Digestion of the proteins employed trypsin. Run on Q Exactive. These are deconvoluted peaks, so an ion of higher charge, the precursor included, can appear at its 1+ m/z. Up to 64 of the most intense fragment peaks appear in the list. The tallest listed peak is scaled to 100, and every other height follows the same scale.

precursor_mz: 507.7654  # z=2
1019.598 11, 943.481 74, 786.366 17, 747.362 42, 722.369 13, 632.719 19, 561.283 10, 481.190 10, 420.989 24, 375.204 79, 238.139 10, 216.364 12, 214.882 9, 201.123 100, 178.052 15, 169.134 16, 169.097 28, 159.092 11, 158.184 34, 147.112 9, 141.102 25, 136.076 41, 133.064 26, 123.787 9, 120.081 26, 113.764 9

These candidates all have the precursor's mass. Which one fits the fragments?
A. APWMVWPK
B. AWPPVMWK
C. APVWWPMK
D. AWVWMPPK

C.

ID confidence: 99%
Peak identities: y1 +K 147.112 | y3 +PM 375.204 | y4 +W 561.283 | y5 +W 747.362 | y7 +PV 943.481 | b2 +AP 169.097 | a2 141.102 | imm W 159.092